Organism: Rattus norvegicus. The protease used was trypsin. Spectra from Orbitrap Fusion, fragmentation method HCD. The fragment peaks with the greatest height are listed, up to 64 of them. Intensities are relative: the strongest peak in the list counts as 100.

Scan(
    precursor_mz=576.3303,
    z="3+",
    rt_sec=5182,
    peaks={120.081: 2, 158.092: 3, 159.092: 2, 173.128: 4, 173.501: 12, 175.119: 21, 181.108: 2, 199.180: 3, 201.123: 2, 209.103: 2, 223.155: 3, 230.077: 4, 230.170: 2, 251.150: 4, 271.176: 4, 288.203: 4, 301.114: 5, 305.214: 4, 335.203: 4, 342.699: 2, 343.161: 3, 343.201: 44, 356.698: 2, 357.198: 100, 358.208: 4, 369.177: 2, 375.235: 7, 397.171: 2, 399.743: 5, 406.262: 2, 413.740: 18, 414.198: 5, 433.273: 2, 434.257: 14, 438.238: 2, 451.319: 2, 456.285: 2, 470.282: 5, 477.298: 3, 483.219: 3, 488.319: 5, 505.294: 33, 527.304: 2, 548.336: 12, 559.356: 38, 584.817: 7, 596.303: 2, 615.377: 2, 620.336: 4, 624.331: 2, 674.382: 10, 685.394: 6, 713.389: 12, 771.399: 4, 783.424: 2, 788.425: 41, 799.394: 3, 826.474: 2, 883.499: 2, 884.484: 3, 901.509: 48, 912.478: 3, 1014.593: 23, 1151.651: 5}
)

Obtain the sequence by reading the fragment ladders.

The neutral mass is 1725.969 Da for the 3+ precursor at m/z 576.3303.

y series, read from the C-terminus, beginning at water plus a proton (19.018):
y1 175.119: +156.101 = R
y2 288.203: +113.084 = L/I
y3 375.235: +87.032 = S
y4 488.319: +113.084 = L/I
y5 559.356: +71.037 = A
y6 674.382: +115.026 = D
y7 788.425: +114.043 = N
y8 901.509: +113.084 = L/I
y9 1014.593: +113.084 = L/I
y10 1151.651: +137.058 = H
Step from the last y ion to MH+: 575.33 = possibly D + R, after taking off the terminal +304.21

b-ion ladder, read starting at the N-terminus, from a single proton (1.007):
b1 434.257: +433.250 = E with the terminal +304.21
b2 505.294: +71.037 = A
b4 713.389: +208.095 = possibly A + H
b5 826.474: +113.085 = L/I

Joining the ladders at b 505.294 and y 1151.651: 71.04 = A

Record: peptide [TMTpro]-EAAHLLNDALSIR, matched; mass 1725.970 Da, calculated. The mass differences alone cannot distinguish L from I.

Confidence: 0.99
Peak annotations: {"y(1)": 175.119, "y(2)": 288.203, "y(3)": 375.235, "y(4)": 488.319, "y(5)": 559.356, "y(6)": 674.382, "y(7)": 788.425, "y(8)": 901.509, "y(9)": 1014.593, "y(10)": 1151.651, "b(1)": 434.257, "b(2)": 505.294, "b(4)": 713.389, "b(4)^2+": 357.198, "b(5)": 826.474, "b(5)^2+": 413.740, "b(6)^2+": 470.282, "b(7)^2+": 527.304, "b(8)^2+": 584.817, "b(9)^2+": 620.336, "y(1)-NH3": 158.092, "y(2)-NH3": 271.176, "y(3)-NH3": 358.208, "y(7)-NH3": 771.399, "y(8)-H2O": 883.499, "y(8)-NH3": 884.484, "a(1)": 406.262, "a(2)": 477.298, "a(3)": 548.336, "a(4)": 685.394, "int. LS-CO": 173.128, "int. AH-CO": 181.108, "int. LS": 201.123, "int. AH": 209.103, "int. HL-CO": 223.155, "int. ND": 230.077, "int. HL": 251.150, "int. NDA": 301.114, "int. LND": 343.161, "int. LNDA": 414.198, "whole tag": 305.214}